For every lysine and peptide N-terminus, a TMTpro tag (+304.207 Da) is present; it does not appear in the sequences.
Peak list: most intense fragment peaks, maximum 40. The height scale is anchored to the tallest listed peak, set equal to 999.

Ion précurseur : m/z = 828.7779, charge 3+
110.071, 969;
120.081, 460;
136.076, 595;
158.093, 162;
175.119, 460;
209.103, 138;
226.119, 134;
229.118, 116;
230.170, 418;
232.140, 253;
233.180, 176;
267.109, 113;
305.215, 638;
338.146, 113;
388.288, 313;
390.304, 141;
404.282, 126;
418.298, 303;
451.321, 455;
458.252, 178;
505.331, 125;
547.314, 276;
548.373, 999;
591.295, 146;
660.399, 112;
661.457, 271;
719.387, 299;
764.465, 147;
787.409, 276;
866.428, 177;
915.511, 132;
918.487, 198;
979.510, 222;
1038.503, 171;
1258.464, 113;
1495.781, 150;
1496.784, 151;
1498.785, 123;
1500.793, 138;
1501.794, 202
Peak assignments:
110.071  Imm-H
136.076  Imm-Y
209.103  internal AH
267.109  internal HE
305.215  cleaved tag
338.146  internal AHE
390.304  a1+
418.298  b1+
451.321  y1+
548.373  y2+
661.457  y3+
719.387  b4+
866.428  b5+
915.511  b6-CH4SO+
979.510  b6+
Rank 1: IEGDM[Oxidation]IVCAAYAHELPK (prob. 90%)
Theoretical neutral mass: 2483.3049 Da | Bonds covered: 7 of 16 | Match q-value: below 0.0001

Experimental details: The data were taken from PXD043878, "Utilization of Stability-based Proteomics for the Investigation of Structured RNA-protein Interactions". The biological source of the sample is Homo sapiens. Recorded for this sample: strain: LNCaP; material: nuclear lysate. The peptides result from digestion with trypsin. The spectra come from Orbitrap Exploris 480, and fragmentation was by HCD.